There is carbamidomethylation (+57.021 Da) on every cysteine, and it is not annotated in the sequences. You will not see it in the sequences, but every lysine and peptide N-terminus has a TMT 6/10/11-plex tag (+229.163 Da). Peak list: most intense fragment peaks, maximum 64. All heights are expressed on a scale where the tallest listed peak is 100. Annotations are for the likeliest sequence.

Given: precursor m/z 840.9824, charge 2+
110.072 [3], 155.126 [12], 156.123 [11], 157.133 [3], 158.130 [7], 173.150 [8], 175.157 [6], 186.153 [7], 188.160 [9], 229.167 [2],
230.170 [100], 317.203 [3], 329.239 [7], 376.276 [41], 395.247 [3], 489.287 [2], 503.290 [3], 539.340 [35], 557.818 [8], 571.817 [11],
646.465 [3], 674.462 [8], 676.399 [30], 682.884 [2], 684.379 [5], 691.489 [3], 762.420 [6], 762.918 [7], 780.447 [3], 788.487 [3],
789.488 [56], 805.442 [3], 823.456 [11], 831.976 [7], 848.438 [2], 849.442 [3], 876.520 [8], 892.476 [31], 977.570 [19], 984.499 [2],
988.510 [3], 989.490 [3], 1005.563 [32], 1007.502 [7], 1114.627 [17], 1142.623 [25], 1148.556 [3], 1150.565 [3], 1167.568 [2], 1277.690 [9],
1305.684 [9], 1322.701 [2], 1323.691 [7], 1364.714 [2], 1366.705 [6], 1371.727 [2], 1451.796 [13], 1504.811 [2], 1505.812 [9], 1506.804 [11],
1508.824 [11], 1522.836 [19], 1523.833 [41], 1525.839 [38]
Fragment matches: immonium H 110.072; whole tag 230.170; b1 317.203; y1 376.276; b5 2+ 503.290; y2 539.340; b6 2+ 571.817; a2 646.465; b2 674.462; y3 676.399; y7 2+ 682.884; b3 789.488; y4 805.442; precursor-H2O 2+ 831.976; b4 876.520; y5 892.476; a5 977.570; y6-H2O 989.490; b5 1005.563; y6 1007.502; a6 1114.627; b6 1142.623; a7 1277.690; b7 1305.684
Top hit: SKDSEHYK
Match probability: 99%
Alternative assignments: nothing close
Modifications: only the fixed ones | Protein match: Calsequestrin-1 (Casq1, O09165) | Species: Mus musculus | Observed mass: 1679.950 Da

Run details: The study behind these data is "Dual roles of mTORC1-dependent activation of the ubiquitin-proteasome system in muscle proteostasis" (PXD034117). The biological material was derived from Mus musculus. Experimental condition: material: skeletal muscle. Digestion: trypsin. Instrument | Q Exactive HF.